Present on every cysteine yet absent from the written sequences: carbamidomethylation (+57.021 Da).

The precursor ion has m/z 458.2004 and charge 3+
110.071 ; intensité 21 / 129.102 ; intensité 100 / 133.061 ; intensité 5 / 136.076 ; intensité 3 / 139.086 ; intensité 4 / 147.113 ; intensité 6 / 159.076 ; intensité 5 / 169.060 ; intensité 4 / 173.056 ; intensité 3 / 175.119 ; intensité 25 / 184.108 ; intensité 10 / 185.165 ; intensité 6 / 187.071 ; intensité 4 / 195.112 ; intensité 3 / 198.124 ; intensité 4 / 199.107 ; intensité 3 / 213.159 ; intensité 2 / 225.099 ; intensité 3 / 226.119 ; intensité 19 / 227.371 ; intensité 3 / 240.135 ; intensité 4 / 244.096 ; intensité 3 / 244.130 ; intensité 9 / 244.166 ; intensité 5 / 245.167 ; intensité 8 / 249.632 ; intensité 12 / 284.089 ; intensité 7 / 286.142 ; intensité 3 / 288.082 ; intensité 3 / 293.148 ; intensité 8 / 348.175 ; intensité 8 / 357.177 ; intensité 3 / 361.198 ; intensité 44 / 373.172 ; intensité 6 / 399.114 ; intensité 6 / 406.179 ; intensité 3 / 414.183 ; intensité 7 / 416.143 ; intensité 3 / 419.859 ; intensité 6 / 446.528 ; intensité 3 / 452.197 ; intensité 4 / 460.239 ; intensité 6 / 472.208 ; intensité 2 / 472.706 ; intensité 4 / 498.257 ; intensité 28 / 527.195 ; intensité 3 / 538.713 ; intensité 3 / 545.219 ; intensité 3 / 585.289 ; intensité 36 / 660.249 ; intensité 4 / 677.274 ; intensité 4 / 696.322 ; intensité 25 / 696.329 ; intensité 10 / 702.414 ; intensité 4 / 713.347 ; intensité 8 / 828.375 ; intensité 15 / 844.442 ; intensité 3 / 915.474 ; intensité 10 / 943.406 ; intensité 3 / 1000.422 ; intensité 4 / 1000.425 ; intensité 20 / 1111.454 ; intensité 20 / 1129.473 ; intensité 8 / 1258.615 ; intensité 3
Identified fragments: y2 (361.198), y4 (585.289), y3 (498.257), y1 (175.119), y5-NH3 (696.322), H immonium (110.071), y9-H2O (1111.454), b2-H2O (226.119), y6 (828.375), y3++ (249.632), b2 (244.130), y5-H2O++ (348.175), y5 (713.347), y4++ (293.148), y9 (1129.473), b3 (373.172), y10+++ (419.859), internal-EG-CO (159.076), internal-EG-H2O (169.060), b6 (660.249), p-H2O+++ (452.197), internal-EG (187.071), y8 (1000.422), internal-GDD (288.082), y6-NH3++ (406.179), b5 (545.219), internal-GDDQ (416.143), y5++ (357.177), internal-SH (225.099), y7 (943.406), internal-GD (173.056), y7++ (472.208)
Sequence: DKEGDDQSHWR
Certainty: 0.99
PTMs: none
Chemical formula: C56H81N19O22
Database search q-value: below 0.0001
Protein match: Carbonic anhydrase 9 (CA9, Q16790)
Protein positions: 132-142
Neutral mass: 1371.579 Da
Residues the ladder does not order: none

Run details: The sample was prepared from Homo sapiens. Experimental condition: strain: ARPE-19; material: late endosomes; genotype: wild type. The protein sample was treated with trypsin for digestion. Measured on Q Exactive HF.